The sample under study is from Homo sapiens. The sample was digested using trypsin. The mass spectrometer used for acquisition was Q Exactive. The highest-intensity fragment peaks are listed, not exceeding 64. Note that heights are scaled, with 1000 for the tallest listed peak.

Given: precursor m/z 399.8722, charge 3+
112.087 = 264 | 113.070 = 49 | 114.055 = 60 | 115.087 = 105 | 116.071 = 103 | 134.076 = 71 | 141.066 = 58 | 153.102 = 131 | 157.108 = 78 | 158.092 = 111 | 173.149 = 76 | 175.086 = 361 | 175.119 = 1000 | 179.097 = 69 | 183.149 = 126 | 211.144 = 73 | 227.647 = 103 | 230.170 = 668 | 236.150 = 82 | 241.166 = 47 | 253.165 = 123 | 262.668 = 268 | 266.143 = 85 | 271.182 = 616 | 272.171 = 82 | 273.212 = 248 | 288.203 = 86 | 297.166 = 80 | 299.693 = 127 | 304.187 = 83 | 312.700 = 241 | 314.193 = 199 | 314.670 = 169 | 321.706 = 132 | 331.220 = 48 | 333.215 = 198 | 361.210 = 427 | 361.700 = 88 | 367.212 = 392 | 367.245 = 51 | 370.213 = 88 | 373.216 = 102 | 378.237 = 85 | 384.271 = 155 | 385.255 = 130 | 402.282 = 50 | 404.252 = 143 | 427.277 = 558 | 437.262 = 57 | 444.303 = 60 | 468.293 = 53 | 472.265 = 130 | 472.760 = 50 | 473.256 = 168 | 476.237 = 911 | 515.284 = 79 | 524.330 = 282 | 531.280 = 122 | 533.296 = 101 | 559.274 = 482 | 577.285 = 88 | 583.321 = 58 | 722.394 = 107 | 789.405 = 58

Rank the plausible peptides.
[TMT6plex]-MDT[Phospho]PLRR
Estimated confidence: very high, 99%

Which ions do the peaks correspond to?
imm R-NH3 112.087, y1-H2O 157.108, y1-NH3 158.092, y1 175.119, int. PL-CO 183.149, int. PL 211.144, intact tag 230.170, y4-NH3 2+ 262.668, y4 2+ 271.182, y5-H3PO4 2+ 312.700, y2-NH3 314.193, y2 331.220, a1 333.215, b1 361.210, p-H3PO4 3+ 367.212, int. PLR 367.245, y6-H3PO4 2+ 370.213, y3-NH3 427.277, y3 444.303, b2 476.237, y4-NH3 524.330, b3-H3PO4 559.274

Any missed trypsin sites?
After R6; 1 in total.

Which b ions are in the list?
b1 and b2.

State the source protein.
Coiled-coil domain-containing protein 86 (CCDC86, Q9H6F5), residues 1 to 7.

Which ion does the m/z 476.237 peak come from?
Ion b2 is the peak at m/z 476.237: the first 2 residues (MD), charge 1+.